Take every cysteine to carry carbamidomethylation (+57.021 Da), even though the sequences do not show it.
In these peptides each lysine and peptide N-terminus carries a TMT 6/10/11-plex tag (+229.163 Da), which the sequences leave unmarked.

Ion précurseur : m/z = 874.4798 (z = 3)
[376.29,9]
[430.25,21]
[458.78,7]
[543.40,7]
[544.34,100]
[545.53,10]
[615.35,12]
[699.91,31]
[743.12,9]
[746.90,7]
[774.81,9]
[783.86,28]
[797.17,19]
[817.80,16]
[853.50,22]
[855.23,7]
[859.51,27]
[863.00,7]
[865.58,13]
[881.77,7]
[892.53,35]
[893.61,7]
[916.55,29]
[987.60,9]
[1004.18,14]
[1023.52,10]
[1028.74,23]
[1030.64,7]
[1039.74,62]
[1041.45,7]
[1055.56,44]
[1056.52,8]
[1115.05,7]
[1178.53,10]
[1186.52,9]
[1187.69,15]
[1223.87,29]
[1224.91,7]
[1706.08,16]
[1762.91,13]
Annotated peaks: 376.29 [y1], 430.25 [y2-NH3 or y6++], 458.78 [y7++], 544.34 [y3], 545.53 [y3 13C], 615.35 [y4], 699.91 [y12++], 783.86 [y14++], 817.80 [b13++], 853.50 [b14++], 859.51 [y6], 865.58 [y15++], 881.77 [b15++], 892.53 [b6], 893.61 [b6 13C], 916.55 [y7], 987.60 [y8], 1004.18 [b17++], 1030.64 [b18-H2O++], 1039.74 [b18++], 1041.45 [y9-NH3], 1055.56 [b7], 1056.52 [b7 13C], 1223.87 [b9], 1224.91 [b9 13C], 1706.08 [b14], 1762.91 [b15]
Possible sequences: {"ASLFLMYPAPQDAAGPFAPAK": "90%"}
Precursor mass error: +1.8 ppm
Bonds covered: 9 of 20
Taxon: Paratrimastix pyriformis
Stretches of unproven order: A1-M6, P8-A9, P10-A13, P16-F17, P19-A20

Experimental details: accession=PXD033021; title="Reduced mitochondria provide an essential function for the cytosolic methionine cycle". The sample originates from Paratrimastix pyriformis. Conditions of this sample: material: cells; tmt channels: differential centrifugation subcellular fractions (LOPIT). Digestion protease: trypsin. For these measurements the instrument was Orbitrap Fusion and fragmentation was done by CID. Fragment masses are of low resolution, good to about 0.5 m/z.